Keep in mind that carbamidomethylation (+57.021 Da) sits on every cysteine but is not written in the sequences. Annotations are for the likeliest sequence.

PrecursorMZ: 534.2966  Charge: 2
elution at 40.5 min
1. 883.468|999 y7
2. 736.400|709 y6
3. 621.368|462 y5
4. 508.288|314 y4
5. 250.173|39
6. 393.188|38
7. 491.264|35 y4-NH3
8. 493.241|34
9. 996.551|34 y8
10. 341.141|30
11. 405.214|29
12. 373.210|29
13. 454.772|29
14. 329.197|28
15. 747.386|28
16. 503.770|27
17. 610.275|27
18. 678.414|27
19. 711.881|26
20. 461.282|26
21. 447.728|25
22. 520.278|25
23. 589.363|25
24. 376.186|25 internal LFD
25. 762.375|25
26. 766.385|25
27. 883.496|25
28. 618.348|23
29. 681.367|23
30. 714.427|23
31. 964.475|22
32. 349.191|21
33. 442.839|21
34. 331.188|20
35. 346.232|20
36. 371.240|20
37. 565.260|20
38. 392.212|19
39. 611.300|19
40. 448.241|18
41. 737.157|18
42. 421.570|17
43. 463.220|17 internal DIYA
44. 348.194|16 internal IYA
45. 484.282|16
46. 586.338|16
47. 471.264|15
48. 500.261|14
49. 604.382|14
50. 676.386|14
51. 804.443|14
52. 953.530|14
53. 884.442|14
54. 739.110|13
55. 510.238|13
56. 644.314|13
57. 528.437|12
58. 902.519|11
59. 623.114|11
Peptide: ALFDIYAVR [99%]
Molecular formula: C51H78N12O13
Mass error: -2.3 ppm
Matched intensity: 71%
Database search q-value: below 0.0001
Neutral mass: 1066.579 Da
Residues the ladder does not order: Y6-R9

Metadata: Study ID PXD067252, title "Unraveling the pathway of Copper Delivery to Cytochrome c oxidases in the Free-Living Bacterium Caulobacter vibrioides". Species: Caulobacter vibrioides NA1000. The proteins had been digested by trypsin. Data were collected on timsTOF Pro.